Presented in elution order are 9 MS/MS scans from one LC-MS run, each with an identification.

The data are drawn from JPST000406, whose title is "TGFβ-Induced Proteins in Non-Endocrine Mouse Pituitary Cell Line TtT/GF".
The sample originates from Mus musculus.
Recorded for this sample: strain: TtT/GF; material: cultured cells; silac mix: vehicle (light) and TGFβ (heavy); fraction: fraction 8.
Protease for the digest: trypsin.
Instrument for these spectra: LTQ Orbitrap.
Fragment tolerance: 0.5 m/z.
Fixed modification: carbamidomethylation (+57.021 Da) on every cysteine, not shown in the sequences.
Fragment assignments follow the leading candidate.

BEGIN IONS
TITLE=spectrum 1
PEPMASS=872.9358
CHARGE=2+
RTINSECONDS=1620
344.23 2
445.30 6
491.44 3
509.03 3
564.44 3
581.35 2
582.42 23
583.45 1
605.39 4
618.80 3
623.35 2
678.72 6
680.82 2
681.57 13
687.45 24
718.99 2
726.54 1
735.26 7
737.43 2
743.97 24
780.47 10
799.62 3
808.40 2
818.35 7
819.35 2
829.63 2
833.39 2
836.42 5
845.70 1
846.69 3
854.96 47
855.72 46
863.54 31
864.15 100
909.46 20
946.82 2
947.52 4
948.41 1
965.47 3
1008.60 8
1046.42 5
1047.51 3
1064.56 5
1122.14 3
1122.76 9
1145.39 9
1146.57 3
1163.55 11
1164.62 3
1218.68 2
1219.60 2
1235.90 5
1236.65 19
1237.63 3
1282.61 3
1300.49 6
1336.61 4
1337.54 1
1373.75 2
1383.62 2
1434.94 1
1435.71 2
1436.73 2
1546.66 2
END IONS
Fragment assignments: 445.30 y3, 564.44 y4-H2O, 582.42 y4, 583.45 y4 isotope, 605.39 b5-H2O, 618.80 y10++, 623.35 b5, 681.57 y5, 687.45 y11++, 737.43 b6, 743.97 y12++, 780.47 y6, 818.35 b7-H2O, 836.42 b7, 864.15 precursor-H2O++, 909.46 y7, 947.52 b8-H2O, 965.47 b8, 1008.60 y8, 1046.42 b9-H2O, 1064.56 b9, 1122.76 y9, 1163.55 b10, 1164.62 b10 isotope, 1218.68 y10-H2O, 1219.60 y10-NH3, 1236.65 y10, 1237.63 y10 isotope, 1282.61 b11-H2O
Candidates, best first:
1) EEIHNNVEVVHTYR(+6) | high, 99%
PTMs: a heavy SILAC label on R14 | Intensity explained: 60% | Source protein: Protein NDRG1 (Ndrg1, Q62433) | Order not fixed by the main ion series: T12-R14

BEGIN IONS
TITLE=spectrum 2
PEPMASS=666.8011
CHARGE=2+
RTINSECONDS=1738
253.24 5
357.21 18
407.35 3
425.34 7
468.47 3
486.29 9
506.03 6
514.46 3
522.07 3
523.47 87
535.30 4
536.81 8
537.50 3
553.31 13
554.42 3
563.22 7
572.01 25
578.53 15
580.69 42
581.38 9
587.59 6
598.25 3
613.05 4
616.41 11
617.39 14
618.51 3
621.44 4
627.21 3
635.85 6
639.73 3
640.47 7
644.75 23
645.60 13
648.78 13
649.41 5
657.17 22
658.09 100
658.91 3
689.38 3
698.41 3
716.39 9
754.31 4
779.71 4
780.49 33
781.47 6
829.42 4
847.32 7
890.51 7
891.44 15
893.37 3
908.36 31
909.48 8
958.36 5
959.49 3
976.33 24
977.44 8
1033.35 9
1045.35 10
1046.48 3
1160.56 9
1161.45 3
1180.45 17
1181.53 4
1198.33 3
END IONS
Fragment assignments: 357.21 y3, 407.35 b4-H2O, 425.34 b4, 486.29 y4, 523.47 y8++, 535.30 b5-H2O, 553.31 b5, 554.42 b5 isotope, 572.01 y9-H2O++, 580.69 y9++, 616.41 y10++, 617.39 y5, 618.51 y5 isotope, 658.09 precursor-H2O++, 698.41 b6-H2O, 716.39 b6, 780.49 y6, 781.47 y6 isotope, 829.42 b7-H2O, 847.32 b7, 890.51 y7-H2O, 891.44 y7-NH3, 908.36 y7, 909.48 y7 isotope, 958.36 b8-H2O, 976.33 b8, 977.44 b8 isotope, 1033.35 b9, 1045.35 y8, 1046.48 y8 isotope, 1160.56 y9, 1161.45 y9 isotope, 1180.45 b10, 1181.53 b10 isotope
Candidates, best first:
1) TADHQYMEGFK(+6) | high, 99%
PTMs: a heavy SILAC label on K11 | Intensity explained: 74% | Source protein: Hsp90 co-chaperone Cdc37 (Cdc37, Q61081) | Order not fixed by the main ion series: none

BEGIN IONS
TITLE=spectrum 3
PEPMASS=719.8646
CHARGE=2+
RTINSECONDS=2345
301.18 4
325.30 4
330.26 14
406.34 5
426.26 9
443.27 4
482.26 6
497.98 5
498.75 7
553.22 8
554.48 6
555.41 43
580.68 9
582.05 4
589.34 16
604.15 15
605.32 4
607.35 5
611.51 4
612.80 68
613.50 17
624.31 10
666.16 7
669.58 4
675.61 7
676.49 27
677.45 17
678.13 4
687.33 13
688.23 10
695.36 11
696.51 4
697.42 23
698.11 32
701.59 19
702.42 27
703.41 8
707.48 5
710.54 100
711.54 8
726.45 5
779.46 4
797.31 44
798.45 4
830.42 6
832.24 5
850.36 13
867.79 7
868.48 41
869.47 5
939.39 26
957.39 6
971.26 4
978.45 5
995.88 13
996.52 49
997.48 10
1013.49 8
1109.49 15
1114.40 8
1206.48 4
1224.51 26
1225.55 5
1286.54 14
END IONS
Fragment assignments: 330.26 b3, 426.26 y4, 443.27 b4, 482.26 b5-H2O, 498.75 y10++, 553.22 b6-H2O, 555.41 y11++, 589.34 y5, 612.80 y12++, 624.31 b7-H2O, 695.36 b8-H2O, 696.51 b8-H2O isotope, 710.54 precursor-H2O++, 779.46 y7-H2O, 797.31 y7, 798.45 y7 isotope, 850.36 b9, 868.48 y8, 869.47 y8 isotope, 939.39 y9, 978.45 y10-H2O, 996.52 y10, 997.48 y10 isotope, 1013.49 b10, 1109.49 y11, 1114.40 b11, 1206.48 y12-H2O, 1224.51 y12, 1225.55 y12 isotope, 1286.54 b13
Candidates, best first:
1) TIDLGAAAHYTGDK(+6) | high, 99%
PTMs: a heavy SILAC label on K14 | Intensity explained: 63% | Source protein: Clathrin interactor 1 (Clint1, Q99KN9) | Order not fixed by the main ion series: T1-I2, A8-H9, G12-D13

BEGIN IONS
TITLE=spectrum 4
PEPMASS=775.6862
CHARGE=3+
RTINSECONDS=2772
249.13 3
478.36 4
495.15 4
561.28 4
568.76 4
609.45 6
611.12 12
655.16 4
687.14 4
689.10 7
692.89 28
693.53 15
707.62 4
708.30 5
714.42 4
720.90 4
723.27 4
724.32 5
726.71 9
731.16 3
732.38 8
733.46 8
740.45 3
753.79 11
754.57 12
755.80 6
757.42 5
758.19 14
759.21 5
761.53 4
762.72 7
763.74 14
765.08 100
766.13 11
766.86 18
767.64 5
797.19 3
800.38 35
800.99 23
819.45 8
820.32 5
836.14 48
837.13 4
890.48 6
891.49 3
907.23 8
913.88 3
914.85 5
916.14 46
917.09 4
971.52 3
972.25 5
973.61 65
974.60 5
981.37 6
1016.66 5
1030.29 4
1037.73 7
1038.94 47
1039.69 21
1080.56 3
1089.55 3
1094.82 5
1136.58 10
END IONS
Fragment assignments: 249.13 b2, 495.15 b4, 561.28 y4, 609.45 y9++, 611.12 y15+++, 655.16 b5, 726.71 y18+++, 754.57 b13++, 765.08 y12++, 797.19 b7, 800.38 y13++, 836.14 y14++, 916.14 y15++, 973.61 y16++, 981.37 y7, 1038.94 y17++, 1089.55 y18++
Candidates, best first:
1) FTMDCAAPTIHVYEQHENR(+6) | high, 99%
PTMs: a heavy SILAC label on R19 | Intensity explained: 54% | Order not fixed by the main ion series: P8-I10, H11-V12, E14-Q15, H16-R19

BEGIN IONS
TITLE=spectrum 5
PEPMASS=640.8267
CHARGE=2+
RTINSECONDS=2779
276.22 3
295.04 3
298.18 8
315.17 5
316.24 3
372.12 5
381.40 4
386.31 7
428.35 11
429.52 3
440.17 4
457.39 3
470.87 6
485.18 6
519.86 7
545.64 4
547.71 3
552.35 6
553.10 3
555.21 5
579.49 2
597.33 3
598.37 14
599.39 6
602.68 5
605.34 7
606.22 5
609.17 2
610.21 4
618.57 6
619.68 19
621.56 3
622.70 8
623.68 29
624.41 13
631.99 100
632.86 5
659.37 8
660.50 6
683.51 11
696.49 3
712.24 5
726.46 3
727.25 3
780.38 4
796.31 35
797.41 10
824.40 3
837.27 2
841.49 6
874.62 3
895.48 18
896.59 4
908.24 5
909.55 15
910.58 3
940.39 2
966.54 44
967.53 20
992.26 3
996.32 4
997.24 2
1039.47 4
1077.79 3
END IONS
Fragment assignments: 298.18 b2-NH3, 315.17 b2, 386.31 b3, 440.17 y3, 457.39 a4, 485.18 b4, 555.21 y4, 598.37 b5, 599.39 b5 isotope, 631.99 precursor-H2O++, 683.51 y5, 726.46 b6, 796.31 y6, 797.41 y6 isotope, 824.40 b7-NH3, 841.49 b7, 895.48 y7, 896.59 y7 isotope, 966.54 y8, 967.53 y8 isotope
Candidates, best first:
1) WQAVLQDCVR(+6) | high, 99%
PTMs: a heavy SILAC label on R10 | Intensity explained: 56% | Source protein: Protein Niban 2 (Niban2, Q8R1F1) | Order not fixed by the main ion series: W1-Q2, C8-R10

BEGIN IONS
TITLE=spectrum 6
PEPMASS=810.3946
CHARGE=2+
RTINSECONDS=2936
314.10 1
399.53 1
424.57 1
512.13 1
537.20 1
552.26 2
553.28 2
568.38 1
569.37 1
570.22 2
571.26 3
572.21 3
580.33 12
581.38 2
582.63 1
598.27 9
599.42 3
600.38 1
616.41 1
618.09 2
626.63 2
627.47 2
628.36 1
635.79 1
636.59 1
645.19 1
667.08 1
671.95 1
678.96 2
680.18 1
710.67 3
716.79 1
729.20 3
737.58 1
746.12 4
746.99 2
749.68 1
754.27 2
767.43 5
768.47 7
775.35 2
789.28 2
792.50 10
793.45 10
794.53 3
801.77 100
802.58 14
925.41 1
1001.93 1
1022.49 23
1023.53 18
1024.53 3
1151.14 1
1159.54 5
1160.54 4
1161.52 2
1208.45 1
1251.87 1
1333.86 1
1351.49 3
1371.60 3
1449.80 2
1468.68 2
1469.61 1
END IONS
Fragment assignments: 571.26 y9-H2O++, 580.33 y9++ or b5-H2O, 598.27 b5, 599.42 b5 isotope, 746.12 y12++, 801.77 precursor-H2O++, 1022.49 y8, 1023.53 y8 isotope, 1159.54 y9, 1160.54 y9 isotope, 1351.49 b11-NH3
Candidates, best first:
1) EAMEHPYFYTVVK(+6) | high, 99%
PTMs: a heavy SILAC label on K13 | Intensity explained: 60% | Source protein: Casein kinase II subunit alpha (Csnk2a1, Q60737) | Order not fixed by the main ion series: A2-E4, P6-K13

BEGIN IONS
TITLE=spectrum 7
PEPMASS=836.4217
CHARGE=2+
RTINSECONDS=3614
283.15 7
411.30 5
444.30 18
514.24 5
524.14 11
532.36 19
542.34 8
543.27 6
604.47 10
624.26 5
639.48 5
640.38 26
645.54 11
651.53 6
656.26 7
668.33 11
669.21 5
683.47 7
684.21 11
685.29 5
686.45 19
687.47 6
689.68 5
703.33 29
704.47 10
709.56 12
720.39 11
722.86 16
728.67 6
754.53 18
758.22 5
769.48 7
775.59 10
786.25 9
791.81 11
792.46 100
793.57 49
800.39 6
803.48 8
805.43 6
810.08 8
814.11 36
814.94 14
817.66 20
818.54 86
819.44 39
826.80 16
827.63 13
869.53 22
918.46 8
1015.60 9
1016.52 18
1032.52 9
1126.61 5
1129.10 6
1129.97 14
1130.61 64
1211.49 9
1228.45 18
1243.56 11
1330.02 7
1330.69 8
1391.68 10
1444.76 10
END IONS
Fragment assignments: 411.30 b4-H2O, 444.30 y3, 514.24 a5, 542.34 b5, 639.48 b6-NH3, 640.38 y5, 656.26 b6, 722.86 y12++, 754.53 y6, 803.48 b7, 869.53 y7, 918.46 b8, 1016.52 y8, 1032.52 b9, 1130.61 y9, 1243.56 y10, 1330.69 y11, 1391.68 b12, 1444.76 y12
Candidates, best first:
1) NINSINFDNPVYQK(+6) | high, 99%
PTMs: a heavy SILAC label on K14 | Intensity explained: 28% | Source protein: Low-density lipoprotein receptor (Ldlr, P35951) | Order not fixed by the main ion series: N1-I2, P10-V11, Q13-K14

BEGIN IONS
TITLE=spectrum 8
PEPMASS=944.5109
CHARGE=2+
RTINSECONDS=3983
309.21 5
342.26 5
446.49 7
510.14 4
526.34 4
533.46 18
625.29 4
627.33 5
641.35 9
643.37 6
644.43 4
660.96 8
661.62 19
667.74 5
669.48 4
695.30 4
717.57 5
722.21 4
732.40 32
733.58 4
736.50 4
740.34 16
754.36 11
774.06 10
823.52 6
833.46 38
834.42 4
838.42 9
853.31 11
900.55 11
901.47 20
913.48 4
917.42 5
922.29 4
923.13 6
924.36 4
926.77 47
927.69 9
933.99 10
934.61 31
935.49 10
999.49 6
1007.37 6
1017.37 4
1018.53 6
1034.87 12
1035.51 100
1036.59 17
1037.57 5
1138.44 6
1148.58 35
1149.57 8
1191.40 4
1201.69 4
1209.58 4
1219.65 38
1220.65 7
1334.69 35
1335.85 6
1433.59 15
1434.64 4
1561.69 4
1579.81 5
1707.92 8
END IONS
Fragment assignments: 309.21 y2, 342.26 b3, 446.49 y3, 526.34 a5, 533.46 y4, 641.35 a6, 643.37 y5-H2O, 661.62 y5, 667.74 y12++, 669.48 b6, 717.57 y13++, 732.40 y6, 733.58 y6 isotope, 740.34 b7, 774.06 y14++, 833.46 y7, 834.42 y7 isotope, 838.42 y15++, 853.31 b8, 917.42 y8-NH3, 934.61 y8, 1017.37 y9-H2O, 1018.53 y9-NH3, 1035.51 y9, 1036.59 y9 isotope, 1148.58 y10, 1149.57 y10 isotope, 1201.69 y11-H2O, 1209.58 b12-H2O, 1219.65 y11, 1220.65 y11 isotope, 1334.69 y12, 1335.85 y12 isotope, 1433.59 y13, 1434.64 y13 isotope, 1561.69 b15-H2O, 1579.81 b15, 1707.92 b16
Candidates, best first:
1) IVEIVDAITTTAQSHQR(+6) | high, 99%
PTMs: a heavy SILAC label on R17 | Intensity explained: 72% | Source protein: ATP-dependent 6-phosphofructokinase, muscle type (Pfkm, P47857) | Order not fixed by the main ion series: I1-V2

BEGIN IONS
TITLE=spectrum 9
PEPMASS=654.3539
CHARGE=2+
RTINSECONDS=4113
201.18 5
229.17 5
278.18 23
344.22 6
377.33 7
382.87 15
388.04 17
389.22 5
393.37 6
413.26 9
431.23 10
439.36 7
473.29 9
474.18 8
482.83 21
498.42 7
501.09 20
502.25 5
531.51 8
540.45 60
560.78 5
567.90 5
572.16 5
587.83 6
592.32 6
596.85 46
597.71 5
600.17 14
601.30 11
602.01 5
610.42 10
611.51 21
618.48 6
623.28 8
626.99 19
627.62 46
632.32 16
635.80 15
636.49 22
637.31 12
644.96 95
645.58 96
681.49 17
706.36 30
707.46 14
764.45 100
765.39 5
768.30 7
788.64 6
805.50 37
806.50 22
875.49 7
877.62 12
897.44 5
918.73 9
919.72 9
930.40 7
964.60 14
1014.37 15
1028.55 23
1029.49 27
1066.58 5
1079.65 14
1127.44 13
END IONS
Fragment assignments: 201.18 a2, 229.17 b2, 344.22 b3, 382.87 y6++, 393.37 y3, 413.26 b4-H2O, 431.23 b4, 439.36 y7++, 482.83 y8++, 540.45 y4, 596.85 y10++, 610.42 y5-NH3, 627.62 y5, 645.58 precursor-H2O++, 681.49 b6, 764.45 y6, 765.39 y6 isotope, 768.30 b7, 877.62 y7, 897.44 b8-H2O, 964.60 y8, 1014.37 b9, 1079.65 y9, 1127.44 b10
Candidates, best first:
1) DLDSLHSFVLR(+6) | high, 99%
PTMs: a heavy SILAC label on R11 | Intensity explained: 49% | Source protein: Thioredoxin domain-containing protein 5 (Txndc5, Q91W90) | Order not fixed by the main ion series: none